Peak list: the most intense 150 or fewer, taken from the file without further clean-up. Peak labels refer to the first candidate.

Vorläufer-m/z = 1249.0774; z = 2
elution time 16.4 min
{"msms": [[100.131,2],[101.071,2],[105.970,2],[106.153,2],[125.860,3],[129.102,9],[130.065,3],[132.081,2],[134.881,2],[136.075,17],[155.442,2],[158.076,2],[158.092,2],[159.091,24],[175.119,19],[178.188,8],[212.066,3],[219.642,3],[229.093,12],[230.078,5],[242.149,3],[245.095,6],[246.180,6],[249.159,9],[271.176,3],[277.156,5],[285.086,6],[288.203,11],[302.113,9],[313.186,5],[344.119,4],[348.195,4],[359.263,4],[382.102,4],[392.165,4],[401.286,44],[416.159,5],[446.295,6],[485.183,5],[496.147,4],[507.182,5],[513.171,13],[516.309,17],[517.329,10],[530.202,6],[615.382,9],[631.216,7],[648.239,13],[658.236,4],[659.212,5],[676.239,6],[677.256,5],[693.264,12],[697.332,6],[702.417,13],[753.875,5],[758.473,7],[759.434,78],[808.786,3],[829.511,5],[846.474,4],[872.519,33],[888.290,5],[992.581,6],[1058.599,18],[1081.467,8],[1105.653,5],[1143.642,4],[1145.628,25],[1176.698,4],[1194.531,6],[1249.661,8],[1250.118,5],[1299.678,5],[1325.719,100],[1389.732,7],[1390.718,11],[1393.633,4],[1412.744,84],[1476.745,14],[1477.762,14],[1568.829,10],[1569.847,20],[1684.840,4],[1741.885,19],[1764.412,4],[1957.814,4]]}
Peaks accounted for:
175.119,y1 +R
288.203,y2 +L
401.286,y3 +I
516.309,y4 +D
615.382,y5 +V
702.417,y6 +S
759.434,y7 +G
872.519,y8 +I
1058.599,y9 +W
1145.628,y10 +S
1389.732,y12 +PM[+15.9949]
1476.745,y13 +S
302.113,b2 +WD
416.159,b3 +N
530.202,b4 +N
693.264,b5 +Y
158.092,y1-17
271.176,y2-17
1325.719,y12-64
1412.744,y13-64
513.171,b4-17
676.239,b5-17
229.093,internal NN
230.078,internal DN
245.095,internal PM[+15.9949]
344.119,internal DNN
507.182,internal DNNY
136.075,imm(Y)
159.091,imm(W)
Proposed peptides:
- WDNNYGDGVSPM[+15.9949]SWIGSVDILR, 0.99
Explained intensity: 64%
Backbone bonds with an ion: 16 of 21
Measured neutral mass: 2496.140 Da

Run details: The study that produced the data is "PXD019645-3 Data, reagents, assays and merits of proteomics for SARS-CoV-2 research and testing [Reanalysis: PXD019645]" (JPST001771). Experimental condition: material: cells. Digestion protease: trypsin. The mass spectrometer used for acquisition was Orbitrap Fusion Lumos.